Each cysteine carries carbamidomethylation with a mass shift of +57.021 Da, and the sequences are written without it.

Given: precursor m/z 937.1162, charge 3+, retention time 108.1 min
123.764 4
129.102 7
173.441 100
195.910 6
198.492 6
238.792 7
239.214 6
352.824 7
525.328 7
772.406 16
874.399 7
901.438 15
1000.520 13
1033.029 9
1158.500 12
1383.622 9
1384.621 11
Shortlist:
1. GVGMPVHAYMDPQPSELVEPTCVPAK (0.60)
2. other (0.40)
Measured neutral mass: 2808.327 Da
Fragment assignments:
129.102	a2
772.406	y7
901.438	y8
1000.520	y9
1158.500	b11
1383.622	b13
1384.621	b13 iso1

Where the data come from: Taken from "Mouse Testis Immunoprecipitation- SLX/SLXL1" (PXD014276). The sample material stems from Mus musculus. The sample: material: testis lysate; treatment: SLX/SLXL1 antibody immunoprecipitation. Digest: trypsin. How were the ions fragmented? By HCD.